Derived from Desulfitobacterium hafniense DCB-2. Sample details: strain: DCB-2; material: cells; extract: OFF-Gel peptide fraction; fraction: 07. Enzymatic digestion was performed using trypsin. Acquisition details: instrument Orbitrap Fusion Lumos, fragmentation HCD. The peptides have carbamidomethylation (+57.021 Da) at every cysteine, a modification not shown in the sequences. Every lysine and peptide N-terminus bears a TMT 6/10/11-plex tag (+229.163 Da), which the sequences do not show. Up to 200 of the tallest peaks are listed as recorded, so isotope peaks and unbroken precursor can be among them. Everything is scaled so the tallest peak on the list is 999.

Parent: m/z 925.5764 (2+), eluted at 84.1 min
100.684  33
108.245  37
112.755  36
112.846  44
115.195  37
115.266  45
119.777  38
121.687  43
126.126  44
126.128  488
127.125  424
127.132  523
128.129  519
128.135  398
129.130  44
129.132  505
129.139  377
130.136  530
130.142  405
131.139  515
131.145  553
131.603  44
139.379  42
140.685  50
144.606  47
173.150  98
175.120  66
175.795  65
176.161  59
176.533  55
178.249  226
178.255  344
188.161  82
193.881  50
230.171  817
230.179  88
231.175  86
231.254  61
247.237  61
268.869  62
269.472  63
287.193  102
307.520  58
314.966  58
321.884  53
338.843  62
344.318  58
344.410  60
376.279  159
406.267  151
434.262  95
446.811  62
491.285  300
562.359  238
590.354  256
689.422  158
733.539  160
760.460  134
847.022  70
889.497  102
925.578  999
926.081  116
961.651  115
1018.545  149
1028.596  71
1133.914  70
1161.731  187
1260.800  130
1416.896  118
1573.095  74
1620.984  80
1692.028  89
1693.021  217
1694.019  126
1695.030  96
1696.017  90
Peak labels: 925.58: prec(2+); 230.17: intact tag; 131.15: reporter; 130.14: reporter; 127.13: reporter; 128.13: reporter; 131.14: reporter; 129.13: reporter; 126.13: reporter; 127.13: reporter; 130.14: reporter; 128.14: reporter; 129.14: reporter; 491.29: b3; 590.35: b4; 562.36: a4; 1161.73: y6; 733.54: y2; 376.28: y1; 689.42: b5; 406.27: a2; 1018.55: b8; 760.46: b6; 1260.80: y7; 1416.90: y9; 926.08: prec(2+) 13C; 961.65: y4; 287.19: b1; 889.50: b7; 434.26: b2; 231.18: intact tag 13C; 126.13: reporter; 129.13: reporter
Peptide call: GFGVVAEEVKK
Match confidence: 99%
Molecular formula: C77[13C]12H147N16[15N]3O22
Calculated monoisotopic mass: 1849.1282 Da
Cleavages seen: 10 of 10
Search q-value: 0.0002
Taxon: Desulfitobacterium hafniense
Residues the ladder does not order: none